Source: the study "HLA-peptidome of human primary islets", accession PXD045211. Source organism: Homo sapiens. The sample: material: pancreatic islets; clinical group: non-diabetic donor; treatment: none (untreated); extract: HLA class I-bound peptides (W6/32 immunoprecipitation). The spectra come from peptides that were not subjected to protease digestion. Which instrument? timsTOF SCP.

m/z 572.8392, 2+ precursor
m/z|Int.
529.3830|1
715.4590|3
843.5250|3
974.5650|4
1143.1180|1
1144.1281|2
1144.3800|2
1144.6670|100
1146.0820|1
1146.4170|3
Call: GLMQWIIRK
Chance of being right: 90%
Not ruled out: none
PTMs: none
Formula: C53H89N15O11S
Monoisotopic mass: 1143.6587 Da
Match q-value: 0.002
Protein: Solute carrier family 28 member 3 (SLC28A3, Q9HAS3)
Position in protein: 306-314
Species: Homo sapiens
Precursor neutral mass: 1143.664 Da
Order taken from the database: G1-L2, I6-K9
Matched peaks: [(1144.6670, "precursor"), (974.5650, "y7"), (715.4590, "y5"), (843.5250, "y6"), (529.3830, "y4")]